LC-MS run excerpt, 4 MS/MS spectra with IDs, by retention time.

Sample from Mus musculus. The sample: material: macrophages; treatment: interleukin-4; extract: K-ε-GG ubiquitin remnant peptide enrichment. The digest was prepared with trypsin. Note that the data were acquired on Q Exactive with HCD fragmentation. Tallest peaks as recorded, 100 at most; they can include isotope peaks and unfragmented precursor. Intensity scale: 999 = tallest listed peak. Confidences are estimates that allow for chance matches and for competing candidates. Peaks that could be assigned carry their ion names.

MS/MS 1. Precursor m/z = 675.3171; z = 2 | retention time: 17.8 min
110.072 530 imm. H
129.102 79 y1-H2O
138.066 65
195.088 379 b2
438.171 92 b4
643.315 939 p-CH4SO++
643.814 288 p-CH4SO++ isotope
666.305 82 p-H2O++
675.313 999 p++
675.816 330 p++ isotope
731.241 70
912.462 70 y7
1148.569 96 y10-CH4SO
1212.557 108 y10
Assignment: HGQDFAGTM[+15.9949]K[+114.0429]K
Reliability: probable, 90%
Mass error: +0.2 ppm
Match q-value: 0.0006
Protein: Proto-oncogene vav (Vav1, P27870)
Organism: Mus musculus

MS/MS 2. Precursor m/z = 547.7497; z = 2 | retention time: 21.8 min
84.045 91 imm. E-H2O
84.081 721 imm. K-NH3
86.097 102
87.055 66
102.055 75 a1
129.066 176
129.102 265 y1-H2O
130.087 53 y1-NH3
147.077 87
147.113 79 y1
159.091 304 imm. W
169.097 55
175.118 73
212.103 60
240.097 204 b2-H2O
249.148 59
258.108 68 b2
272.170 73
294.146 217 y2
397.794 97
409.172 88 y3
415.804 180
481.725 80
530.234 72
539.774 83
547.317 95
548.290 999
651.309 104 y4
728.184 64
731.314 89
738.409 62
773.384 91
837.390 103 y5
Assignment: EQWK[+114.0429]DM[+15.9949]K
Reliability: secure, 99%
Mass error: -1.3 ppm
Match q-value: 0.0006
Protein: Outer kinetochore KNL1 complex subunit ZWINT (Zwint, Q9CQU5)
Organism: Mus musculus

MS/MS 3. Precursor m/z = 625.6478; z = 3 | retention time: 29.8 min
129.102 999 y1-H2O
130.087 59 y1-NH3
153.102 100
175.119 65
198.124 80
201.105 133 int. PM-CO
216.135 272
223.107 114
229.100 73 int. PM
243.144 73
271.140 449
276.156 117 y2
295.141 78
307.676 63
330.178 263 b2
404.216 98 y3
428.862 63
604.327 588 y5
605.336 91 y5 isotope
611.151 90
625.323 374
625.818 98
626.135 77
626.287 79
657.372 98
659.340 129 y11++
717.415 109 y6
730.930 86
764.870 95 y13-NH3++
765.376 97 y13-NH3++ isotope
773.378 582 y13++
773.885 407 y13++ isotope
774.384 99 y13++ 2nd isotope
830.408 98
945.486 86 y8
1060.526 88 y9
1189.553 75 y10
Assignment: SK[+114.0429]PMKEDNNLSLQEK
Reliability: secure, 98%
Mass error: +0.6 ppm
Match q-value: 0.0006
Protein: Ras GTPase-activating-like protein IQGAP1 (Iqgap1, Q9JKF1)
Organism: Mus musculus

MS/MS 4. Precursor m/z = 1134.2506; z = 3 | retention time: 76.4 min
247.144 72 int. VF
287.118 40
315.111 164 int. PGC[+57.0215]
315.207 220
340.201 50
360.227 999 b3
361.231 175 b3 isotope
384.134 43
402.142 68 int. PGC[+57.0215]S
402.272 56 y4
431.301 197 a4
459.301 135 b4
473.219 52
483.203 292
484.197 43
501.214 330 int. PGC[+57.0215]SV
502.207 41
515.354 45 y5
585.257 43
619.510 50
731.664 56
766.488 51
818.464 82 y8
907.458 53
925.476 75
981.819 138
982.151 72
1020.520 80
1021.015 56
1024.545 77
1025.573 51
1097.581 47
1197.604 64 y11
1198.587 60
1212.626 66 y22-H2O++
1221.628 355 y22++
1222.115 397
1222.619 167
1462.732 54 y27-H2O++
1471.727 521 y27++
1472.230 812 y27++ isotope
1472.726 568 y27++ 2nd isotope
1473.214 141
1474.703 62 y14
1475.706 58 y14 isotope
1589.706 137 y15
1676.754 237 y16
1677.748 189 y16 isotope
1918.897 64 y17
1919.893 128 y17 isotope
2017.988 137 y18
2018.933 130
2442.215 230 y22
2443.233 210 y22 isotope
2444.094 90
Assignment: IVFVPGC[+57.0215]SVPLTIVK[+114.0429]SDGGYTYDTSDLAAIK
Reliability: probable, 90%
Mass error: +0.8 ppm
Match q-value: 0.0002
Protein: Arginine--tRNA ligase, cytoplasmic (Rars1, Q9D0I9)
Organism: Mus musculus